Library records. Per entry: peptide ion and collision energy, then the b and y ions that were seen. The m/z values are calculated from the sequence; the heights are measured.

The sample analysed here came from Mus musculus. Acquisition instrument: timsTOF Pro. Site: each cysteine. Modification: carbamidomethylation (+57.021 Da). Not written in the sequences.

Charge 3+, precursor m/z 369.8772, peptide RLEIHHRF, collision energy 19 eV
298.66	394	y4++
322.19	249	y2
355.20	274	y5++
399.24	402	b3
459.25	572	y3
471.77	253	b7++
476.26	236	y7++
512.32	999	b4
596.31	373	y4
649.38	460	b5
709.39	174	y5
838.43	153	y6

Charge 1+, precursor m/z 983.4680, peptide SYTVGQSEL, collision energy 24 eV
476.24	796	y4
533.26	999	y5
632.33	880	y6
636.30	863	b6
723.33	914	b7
852.37	576	b8

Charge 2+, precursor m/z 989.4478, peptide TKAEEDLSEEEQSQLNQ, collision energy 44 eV
374.20	484	y3
502.26	376	y4
559.27	170	b5
589.29	489	y5
674.30	999	b6
717.35	196	y6
787.38	330	b7
846.40	190	y7
874.42	180	b8
975.44	57	y8
1003.46	227	b9
1104.48	103	y9

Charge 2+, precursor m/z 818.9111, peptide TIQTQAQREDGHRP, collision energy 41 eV
343.20	279	b3
444.25	543	b4
466.25	999	y4
572.30	144	b5
581.28	404	y5
643.34	181	b6
710.32	256	y6
771.40	372	b7
994.48	181	y8
1056.54	200	b9

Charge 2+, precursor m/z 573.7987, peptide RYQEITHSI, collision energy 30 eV
356.19	726	y3
448.23	426	b3
457.24	264	y4
570.32	88	y5
577.27	301	b4
690.36	791	b5
699.37	231	y6
791.40	999	b6
928.46	537	b7
990.49	190	y8
1015.50	106	b8

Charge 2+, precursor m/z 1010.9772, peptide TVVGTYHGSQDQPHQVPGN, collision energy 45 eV
386.20	754	y4
514.26	999	y5
651.32	701	y6
748.37	964	y7
758.38	981	b7
876.43	999	y8
1030.50	754	b10

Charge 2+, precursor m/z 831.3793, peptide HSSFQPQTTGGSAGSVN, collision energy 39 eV
312.13	302	b3
376.18	194	y4
447.22	246	y5
459.20	194	b4
534.25	41	y6
587.26	999	b5
591.27	160	y7
648.29	336	y8
684.31	93	b6
749.34	201	y9
812.37	354	b7
850.39	119	y10
913.42	246	b8
978.45	235	y11
1014.46	306	b9
1071.49	216	b10
1075.50	358	y12

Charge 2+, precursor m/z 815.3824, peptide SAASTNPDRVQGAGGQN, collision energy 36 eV
318.14	389	y3
375.16	519	y4
418.19	328	b5
446.20	168	y5
503.22	999	y6
532.24	465	b6
631.28	511	y7
730.35	420	y8
744.32	160	b8
886.45	633	y9
900.42	336	b9
999.49	412	b10
1001.48	160	y10
1098.53	137	y11

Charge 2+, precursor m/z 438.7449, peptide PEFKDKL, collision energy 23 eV
374.17	63	b3
375.22	106	y3
502.27	51	b4
503.32	263	y4
617.29	185	b5
650.39	999	y5
745.39	222	b6
779.43	679	y6

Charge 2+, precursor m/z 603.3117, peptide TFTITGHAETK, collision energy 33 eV
350.17	259	b3
377.20	102	y3
448.24	272	y4
463.26	62	b4
564.30	69	b5
585.30	259	y5
621.32	53	b6
642.32	351	y6
743.37	999	y7
758.38	91	b7
829.42	82	b8
856.45	394	y8
957.50	699	y9
958.46	117	b9
1059.51	64	b10
1104.57	41	y10

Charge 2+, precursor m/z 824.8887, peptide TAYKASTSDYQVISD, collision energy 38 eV
334.16	681	y3
433.23	742	y4
535.29	371	b5
561.29	460	y5
622.32	354	b6
723.37	345	b7
724.35	327	y6
810.40	973	b8
839.38	433	y7
925.43	354	b9
926.41	203	y8
1027.46	469	y9
1088.49	999	b10